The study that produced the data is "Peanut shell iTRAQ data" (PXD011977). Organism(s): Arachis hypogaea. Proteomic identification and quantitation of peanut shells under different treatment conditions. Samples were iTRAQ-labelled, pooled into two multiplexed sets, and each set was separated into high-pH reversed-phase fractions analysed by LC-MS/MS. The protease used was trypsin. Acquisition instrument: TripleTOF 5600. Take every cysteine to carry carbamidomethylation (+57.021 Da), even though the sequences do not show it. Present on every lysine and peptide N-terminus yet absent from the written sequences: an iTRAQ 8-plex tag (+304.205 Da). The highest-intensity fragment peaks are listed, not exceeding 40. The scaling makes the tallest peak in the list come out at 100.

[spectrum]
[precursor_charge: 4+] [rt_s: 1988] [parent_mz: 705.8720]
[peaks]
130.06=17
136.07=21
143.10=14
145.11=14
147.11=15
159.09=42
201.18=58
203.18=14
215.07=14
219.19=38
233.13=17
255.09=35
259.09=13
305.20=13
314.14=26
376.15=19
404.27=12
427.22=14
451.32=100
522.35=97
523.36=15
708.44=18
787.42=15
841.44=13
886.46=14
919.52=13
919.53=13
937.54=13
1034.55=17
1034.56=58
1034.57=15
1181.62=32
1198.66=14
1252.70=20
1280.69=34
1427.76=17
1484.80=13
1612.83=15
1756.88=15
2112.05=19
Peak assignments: 159.09 (Imm-W), 451.32 (y1+), 522.35 (y2+), 523.36 (a2+), 708.44 (y3+), 841.44 (b12-H2O++), 919.53 (b5+), 1034.56 (b6+), 1181.62 (b7+), 1252.70 (a8+), 1280.69 (b8+), 1427.76 (b9+), 1484.80 (b10+), 1612.83 (b11+), 1756.88 (b13+)
Rank 1: VFRPDN[+0.9840]FVFGQSGAGNNWAK (0.98)
Mods: deamidation on N6 | Chemical formula: C115[13C]14H190N34[15N]2O35 | Backbone bonds with an ion: 11 of 19 | Precursor neutral mass: 2819.459 Da | Stretches of unproven order: V1-D5, S12-G13, A14-N17